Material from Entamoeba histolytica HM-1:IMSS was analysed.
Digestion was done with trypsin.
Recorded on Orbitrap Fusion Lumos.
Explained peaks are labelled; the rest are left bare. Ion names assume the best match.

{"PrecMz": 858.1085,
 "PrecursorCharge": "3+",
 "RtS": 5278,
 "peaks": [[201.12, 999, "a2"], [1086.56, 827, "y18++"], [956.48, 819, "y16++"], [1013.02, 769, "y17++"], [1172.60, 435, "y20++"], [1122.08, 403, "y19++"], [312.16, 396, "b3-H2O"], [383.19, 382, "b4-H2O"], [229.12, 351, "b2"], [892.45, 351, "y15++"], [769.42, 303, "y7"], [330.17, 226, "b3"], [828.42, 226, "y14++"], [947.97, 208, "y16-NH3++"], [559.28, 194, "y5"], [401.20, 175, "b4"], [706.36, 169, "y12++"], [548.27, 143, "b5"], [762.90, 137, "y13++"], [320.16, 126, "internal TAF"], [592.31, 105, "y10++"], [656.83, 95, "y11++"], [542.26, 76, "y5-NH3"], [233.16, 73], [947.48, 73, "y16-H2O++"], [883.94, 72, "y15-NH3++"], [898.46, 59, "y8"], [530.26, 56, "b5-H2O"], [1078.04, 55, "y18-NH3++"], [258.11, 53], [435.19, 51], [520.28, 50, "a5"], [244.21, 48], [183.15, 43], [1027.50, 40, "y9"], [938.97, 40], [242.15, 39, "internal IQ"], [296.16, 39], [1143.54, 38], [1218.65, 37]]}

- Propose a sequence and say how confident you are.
  DITAFIQQMLVEREEPIPASER, almost certain

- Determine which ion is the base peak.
  The annotation at m/z 201.12 is a2, which stands for the first 2 residues (DI), charge 1+, minus CO.

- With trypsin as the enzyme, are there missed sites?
  1, namely after R13.

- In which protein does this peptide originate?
  Actin-related protein 3, putative (EHI_198930, C4LWT9), residues 196 to 217.

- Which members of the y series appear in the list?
  y5, y7, y8, y9, y10, y11, y12, y13, y14, y15, y16, y17, y18, y19 and y20.